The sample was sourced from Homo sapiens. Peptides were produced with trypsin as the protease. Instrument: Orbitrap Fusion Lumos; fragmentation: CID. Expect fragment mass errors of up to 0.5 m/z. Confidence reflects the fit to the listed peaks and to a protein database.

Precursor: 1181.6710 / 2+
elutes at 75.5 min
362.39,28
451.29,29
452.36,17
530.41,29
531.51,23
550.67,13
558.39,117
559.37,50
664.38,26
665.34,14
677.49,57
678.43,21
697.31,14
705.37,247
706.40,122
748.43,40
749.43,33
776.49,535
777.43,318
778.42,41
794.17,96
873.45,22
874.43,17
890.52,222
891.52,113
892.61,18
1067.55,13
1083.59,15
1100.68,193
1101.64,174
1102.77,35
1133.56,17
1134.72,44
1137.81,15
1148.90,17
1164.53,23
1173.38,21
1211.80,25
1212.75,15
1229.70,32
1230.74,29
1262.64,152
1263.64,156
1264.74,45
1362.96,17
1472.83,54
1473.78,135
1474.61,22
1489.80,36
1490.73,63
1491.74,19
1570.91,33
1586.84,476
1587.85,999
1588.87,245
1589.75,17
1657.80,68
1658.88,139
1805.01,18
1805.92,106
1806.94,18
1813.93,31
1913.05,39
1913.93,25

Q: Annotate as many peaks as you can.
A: 362.39 b(1) | 451.29 y(1) | 530.41 a(3) | 558.39 b(3) | 559.37 b(3) isotope | 664.38 y(3) | 665.34 y(3) isotope | 677.49 a(4) | 705.37 b(4) | 706.40 b(4) isotope | 748.43 a(5) | 776.49 b(5) | 777.43 b(5) isotope | 794.17 y(11)++ | 890.52 y(5) | 891.52 y(5) isotope | 1083.59 y(7)-NH3 | 1100.68 y(7) | 1133.56 b(8) | 1211.80 y(8)-H2O | 1229.70 y(8) | 1230.74 y(8) isotope | 1262.64 b(9) | 1489.80 y(10) | 1586.84 y(11) | 1657.80 y(12) | 1805.01 y(13)

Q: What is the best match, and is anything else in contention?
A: [+304.2071]-GPVFAPPYEPLPENVK[+304.2071] [firm]

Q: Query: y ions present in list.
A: y1, y3, y5, y7, y8, y10, y11, y12 and y13.

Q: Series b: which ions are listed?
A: b1, b3, b4, b5, b8 and b9.

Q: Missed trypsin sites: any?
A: No missed cleavages.

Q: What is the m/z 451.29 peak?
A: The ion at m/z 451.29 is y(1), corresponding to the last residue (K), charge 1+.